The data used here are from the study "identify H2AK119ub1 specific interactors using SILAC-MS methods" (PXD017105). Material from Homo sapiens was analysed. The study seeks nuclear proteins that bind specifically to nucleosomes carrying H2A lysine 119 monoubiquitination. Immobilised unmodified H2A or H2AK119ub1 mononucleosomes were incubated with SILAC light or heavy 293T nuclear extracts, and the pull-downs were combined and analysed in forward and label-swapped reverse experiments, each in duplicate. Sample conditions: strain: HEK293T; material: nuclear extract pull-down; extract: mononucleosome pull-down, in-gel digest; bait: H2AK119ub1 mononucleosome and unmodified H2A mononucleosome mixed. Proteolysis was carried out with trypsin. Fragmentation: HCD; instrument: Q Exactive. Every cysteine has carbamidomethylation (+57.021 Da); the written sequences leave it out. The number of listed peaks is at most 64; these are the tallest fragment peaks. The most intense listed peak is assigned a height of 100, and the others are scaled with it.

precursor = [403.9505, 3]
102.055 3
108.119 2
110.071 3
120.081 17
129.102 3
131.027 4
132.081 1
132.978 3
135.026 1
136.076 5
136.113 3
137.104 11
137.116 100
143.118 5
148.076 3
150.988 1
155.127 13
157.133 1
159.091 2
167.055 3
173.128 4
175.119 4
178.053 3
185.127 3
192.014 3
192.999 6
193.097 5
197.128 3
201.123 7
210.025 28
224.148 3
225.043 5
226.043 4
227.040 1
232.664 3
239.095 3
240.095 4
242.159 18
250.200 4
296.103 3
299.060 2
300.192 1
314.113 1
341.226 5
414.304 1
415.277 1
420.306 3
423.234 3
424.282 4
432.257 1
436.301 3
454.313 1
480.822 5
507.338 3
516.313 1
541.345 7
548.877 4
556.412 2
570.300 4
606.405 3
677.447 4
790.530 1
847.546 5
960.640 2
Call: IK[Label:13C(6)15N(2)]LGLK[Label:13C(6)15N(2)]SLVSK[Label:13C(6)15N(2)]
Confidence in the match: medium, 75%
Close rivals: IK[Label:13C(6)15N(2)]LGIK[Label:13C(6)15N(2)]SLVSK[Label:13C(6)15N(2)] [very low, 25%]
These differ only by I and L, which have the same mass.
Ions assigned, taking the likeliest candidate:
| m/z | ion |
|---|---|
| 137.116 | y(1)-H2O+ |
| 242.159 | y(2)+ |
| 155.127 | y(1)+ |
| 541.345 | y(5)+ |
| 341.226 | y(3)+ |
| 480.822 | y(9)++ |
| 847.546 | y(8)+ |
| 548.877 | y(10)++ |
| 424.282 | y(8)++ |
| 250.200 | b(2)+ |
| 677.447 | y(6)+ |
| 224.148 | y(2)-H2O+ |
| 420.306 | b(4)+ |
| 436.301 | y(4)-H2O+ |
| 960.640 | y(9)+ |
| 454.313 | y(4)+ |
| 790.530 | y(7)+ |
| 300.192 | internal SLV |
| 415.277 | y(8)-H2O++ |